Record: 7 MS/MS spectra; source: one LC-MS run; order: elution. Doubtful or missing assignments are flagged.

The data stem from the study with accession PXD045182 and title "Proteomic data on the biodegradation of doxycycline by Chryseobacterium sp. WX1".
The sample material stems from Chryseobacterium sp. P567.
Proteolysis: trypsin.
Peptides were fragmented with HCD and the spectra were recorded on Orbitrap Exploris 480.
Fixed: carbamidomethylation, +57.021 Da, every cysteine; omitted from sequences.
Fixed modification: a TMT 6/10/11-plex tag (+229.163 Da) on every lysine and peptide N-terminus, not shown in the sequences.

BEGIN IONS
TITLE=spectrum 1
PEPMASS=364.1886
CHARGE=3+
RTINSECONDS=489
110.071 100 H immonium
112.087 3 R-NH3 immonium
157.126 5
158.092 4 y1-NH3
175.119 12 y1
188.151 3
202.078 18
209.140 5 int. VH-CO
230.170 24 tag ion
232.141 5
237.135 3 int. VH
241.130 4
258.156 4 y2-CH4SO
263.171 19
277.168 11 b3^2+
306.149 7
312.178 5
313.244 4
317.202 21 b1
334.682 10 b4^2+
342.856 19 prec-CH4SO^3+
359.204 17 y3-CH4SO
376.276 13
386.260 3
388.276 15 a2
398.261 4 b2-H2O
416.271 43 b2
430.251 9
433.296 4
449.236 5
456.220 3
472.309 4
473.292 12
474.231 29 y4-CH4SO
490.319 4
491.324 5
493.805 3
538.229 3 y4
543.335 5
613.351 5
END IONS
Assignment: SVHDTM(+15.99)R (prob. 98%)

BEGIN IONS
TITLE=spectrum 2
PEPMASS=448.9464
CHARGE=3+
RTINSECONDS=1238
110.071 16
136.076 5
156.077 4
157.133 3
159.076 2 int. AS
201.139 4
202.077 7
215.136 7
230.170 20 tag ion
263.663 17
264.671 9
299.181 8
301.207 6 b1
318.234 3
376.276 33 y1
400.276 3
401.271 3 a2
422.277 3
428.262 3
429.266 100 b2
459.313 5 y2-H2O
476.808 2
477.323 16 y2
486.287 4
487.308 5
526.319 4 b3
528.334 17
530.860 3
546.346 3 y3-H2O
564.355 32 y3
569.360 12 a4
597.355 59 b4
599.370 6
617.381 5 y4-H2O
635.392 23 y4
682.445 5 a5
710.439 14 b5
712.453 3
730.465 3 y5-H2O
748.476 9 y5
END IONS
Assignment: AQPALASTK (prob. 99%)

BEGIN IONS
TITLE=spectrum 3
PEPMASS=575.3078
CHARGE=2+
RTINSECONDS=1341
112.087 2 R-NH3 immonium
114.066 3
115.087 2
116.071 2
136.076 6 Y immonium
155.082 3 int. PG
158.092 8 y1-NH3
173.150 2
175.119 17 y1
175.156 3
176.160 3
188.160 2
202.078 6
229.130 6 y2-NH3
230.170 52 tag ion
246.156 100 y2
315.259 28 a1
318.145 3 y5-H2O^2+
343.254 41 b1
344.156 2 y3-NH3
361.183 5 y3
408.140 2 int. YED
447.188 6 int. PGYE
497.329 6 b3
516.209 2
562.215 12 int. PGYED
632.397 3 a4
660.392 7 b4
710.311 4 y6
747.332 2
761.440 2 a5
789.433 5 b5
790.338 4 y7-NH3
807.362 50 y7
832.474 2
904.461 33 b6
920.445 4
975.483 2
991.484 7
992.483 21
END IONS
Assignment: LPGYEDAR (prob. 99%)

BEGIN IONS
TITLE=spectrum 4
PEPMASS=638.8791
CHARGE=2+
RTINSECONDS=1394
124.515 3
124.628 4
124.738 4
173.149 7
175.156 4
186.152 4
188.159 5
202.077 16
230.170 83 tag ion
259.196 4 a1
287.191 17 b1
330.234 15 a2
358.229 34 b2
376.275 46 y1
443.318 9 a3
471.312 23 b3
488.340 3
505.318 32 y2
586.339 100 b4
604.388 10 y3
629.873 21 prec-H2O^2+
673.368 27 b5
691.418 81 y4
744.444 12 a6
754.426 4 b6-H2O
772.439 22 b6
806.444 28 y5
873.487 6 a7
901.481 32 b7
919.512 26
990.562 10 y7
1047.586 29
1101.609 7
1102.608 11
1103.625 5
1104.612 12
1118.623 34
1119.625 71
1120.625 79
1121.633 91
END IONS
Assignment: GALDSVEK (prob. 99%)

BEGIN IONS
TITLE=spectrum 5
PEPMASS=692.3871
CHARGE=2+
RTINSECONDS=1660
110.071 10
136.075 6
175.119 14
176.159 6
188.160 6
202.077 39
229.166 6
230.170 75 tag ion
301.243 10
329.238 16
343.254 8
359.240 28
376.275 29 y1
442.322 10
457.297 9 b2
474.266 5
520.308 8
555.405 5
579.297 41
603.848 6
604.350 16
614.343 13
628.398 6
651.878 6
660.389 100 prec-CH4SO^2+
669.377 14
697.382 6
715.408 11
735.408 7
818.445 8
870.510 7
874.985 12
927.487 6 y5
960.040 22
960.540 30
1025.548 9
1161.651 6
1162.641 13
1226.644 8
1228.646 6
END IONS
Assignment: NLQM(+15.99)FEK (prob. 45%); else NMFSGIEK (prob. 5%)

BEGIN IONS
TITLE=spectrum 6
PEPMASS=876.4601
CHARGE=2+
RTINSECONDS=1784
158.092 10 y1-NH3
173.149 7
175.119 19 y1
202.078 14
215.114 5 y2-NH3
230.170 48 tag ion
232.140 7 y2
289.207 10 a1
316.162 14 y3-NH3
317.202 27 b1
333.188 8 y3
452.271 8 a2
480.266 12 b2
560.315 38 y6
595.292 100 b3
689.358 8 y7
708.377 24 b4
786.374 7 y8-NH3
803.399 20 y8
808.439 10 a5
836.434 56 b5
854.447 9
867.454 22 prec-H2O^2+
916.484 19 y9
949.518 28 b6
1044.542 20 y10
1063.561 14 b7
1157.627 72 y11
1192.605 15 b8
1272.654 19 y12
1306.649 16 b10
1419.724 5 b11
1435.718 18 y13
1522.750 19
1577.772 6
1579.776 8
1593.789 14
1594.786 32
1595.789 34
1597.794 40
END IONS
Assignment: SYDLQINEGGITGR (prob. 99%)

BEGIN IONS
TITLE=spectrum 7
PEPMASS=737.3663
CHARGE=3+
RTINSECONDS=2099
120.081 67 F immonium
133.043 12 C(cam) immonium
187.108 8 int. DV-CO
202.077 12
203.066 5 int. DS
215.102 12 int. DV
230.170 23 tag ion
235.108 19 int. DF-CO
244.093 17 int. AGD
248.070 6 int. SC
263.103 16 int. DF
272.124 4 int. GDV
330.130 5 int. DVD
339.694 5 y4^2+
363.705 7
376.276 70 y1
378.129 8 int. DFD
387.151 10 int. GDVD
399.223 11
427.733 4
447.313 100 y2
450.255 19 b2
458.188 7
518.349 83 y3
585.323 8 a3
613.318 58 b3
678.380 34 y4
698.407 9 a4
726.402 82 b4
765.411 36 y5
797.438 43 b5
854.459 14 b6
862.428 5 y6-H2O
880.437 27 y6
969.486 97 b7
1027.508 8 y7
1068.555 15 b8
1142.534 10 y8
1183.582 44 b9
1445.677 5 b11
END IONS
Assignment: GYYLAGDVDFDSCAAK (prob. 99%)